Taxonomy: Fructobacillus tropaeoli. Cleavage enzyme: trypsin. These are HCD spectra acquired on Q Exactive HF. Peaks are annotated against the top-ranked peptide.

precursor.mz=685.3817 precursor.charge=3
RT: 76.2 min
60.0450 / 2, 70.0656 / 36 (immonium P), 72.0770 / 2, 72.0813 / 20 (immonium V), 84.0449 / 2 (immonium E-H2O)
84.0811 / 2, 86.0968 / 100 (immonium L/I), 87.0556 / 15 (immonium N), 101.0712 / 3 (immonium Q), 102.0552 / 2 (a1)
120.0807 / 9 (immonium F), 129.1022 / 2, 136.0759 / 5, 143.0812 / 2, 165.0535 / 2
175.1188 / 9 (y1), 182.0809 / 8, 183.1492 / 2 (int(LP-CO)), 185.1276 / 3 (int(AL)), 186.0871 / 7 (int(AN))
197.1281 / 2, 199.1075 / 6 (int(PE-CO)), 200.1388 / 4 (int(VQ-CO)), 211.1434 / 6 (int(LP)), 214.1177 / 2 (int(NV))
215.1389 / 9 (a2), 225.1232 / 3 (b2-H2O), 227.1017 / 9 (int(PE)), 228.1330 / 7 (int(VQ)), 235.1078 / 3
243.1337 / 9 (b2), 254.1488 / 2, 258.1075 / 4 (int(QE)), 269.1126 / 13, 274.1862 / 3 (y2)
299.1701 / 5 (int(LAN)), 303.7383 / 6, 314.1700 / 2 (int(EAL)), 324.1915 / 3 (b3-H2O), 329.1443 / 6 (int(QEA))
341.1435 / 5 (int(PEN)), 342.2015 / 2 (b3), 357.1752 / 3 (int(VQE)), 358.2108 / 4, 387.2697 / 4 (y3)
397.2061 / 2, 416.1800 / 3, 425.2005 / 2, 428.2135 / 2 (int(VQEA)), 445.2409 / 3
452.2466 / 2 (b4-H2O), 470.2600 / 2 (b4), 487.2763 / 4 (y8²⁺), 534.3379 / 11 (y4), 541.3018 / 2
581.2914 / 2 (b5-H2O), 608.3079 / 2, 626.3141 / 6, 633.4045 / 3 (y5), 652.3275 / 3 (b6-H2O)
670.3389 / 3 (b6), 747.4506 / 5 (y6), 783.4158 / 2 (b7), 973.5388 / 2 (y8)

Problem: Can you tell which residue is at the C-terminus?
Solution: R, that is, arginine.

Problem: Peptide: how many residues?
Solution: 18 residues.

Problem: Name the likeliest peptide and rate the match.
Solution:
  ELVQEALANLPENVFLVR (confidence 0.99)

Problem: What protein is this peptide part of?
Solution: Lipid II:glycine glycyltransferase (Peptidoglycan interpeptide bridge formation enzyme) (FmhB) (R53137_KAKDMLNK_00751, A0ABN9YS09), residues 90 to 107.

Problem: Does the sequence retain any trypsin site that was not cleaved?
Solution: No.